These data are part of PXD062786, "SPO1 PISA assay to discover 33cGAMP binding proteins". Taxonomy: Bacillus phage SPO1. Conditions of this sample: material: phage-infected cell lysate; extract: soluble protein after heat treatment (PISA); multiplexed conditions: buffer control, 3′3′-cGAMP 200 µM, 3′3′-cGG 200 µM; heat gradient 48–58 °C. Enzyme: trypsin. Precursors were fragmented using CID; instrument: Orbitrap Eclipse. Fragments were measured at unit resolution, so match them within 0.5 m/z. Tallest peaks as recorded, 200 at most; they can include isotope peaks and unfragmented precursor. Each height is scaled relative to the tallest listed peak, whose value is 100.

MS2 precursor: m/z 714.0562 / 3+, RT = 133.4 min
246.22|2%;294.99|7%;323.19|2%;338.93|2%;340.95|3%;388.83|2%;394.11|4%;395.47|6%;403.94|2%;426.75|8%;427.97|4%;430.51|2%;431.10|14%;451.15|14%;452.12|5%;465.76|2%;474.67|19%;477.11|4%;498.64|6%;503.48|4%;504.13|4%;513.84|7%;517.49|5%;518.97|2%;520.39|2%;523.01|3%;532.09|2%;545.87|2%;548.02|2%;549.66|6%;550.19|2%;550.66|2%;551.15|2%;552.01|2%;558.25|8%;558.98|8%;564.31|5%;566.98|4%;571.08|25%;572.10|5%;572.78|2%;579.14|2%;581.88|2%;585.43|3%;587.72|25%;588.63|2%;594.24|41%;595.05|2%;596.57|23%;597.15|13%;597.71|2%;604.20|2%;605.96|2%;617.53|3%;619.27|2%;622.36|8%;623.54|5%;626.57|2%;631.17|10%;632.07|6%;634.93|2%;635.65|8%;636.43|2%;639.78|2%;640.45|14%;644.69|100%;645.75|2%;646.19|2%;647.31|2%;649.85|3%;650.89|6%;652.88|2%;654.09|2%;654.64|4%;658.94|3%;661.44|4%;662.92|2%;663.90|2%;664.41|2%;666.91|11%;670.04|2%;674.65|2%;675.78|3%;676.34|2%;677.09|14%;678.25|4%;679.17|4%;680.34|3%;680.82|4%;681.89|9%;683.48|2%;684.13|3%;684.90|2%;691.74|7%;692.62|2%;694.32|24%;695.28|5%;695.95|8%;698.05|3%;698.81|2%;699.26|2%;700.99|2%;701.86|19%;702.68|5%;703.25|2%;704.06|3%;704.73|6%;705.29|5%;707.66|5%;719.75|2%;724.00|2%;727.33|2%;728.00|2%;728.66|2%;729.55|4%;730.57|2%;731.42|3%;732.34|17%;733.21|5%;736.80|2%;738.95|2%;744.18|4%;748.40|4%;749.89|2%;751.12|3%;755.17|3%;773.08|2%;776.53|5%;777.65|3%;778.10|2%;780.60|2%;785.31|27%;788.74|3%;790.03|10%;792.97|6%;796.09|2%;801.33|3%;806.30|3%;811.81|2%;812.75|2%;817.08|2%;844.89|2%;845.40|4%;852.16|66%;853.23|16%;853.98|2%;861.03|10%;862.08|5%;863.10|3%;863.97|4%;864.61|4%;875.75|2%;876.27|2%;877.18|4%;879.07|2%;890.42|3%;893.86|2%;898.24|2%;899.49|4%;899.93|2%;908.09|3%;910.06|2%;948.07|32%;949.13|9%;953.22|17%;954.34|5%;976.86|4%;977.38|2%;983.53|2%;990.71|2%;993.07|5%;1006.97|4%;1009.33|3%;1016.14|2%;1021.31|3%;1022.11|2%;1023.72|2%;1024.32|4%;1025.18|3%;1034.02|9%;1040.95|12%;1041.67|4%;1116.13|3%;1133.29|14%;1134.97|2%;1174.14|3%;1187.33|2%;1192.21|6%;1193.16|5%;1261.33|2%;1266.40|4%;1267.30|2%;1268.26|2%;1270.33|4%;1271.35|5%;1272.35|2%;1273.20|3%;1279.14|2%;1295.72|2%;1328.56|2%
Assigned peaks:
571.08: y5
755.17: y7 +AL
852.16: y8 +P
953.22: y9 +T
1024.32: y10 +A
596.57: y12^2+ +PA
640.45: y13^2+ +S
732.34: y15^2+ +IA
605.96: b3 +[TMTpro]-DGE
677.09: b4 +A
790.03: b5 +I
431.10: b6^2+ +A
474.67: b7^2+ +S
1187.33: b10 +PAA
594.24: b10^2+
644.69: b11^2+ +T
785.31: b14^2+ +PAL
587.72: y12-H2O^2+
631.17: y13-H2O^2+
861.03: b6 or y18^2+
948.07: b7 or b17^2+
572.10: y5 iso1
678.25: b4 iso1
853.23: y8 iso1
954.34: y9 iso1
Candidate sequences: {"[TMTpro]-DGEAIASPAATPALPDIAR": 0.99}
Mods: a TMTpro tag on the N-terminus
Formula: C87[13C]7H155N23[15N]2O31
Precursor mass error: -1.3 ppm
Explained intensity: 44%
Bond coverage: 10 of 18
Order taken from the database: D1-E3, P8-A9, A13-L14, P15-R19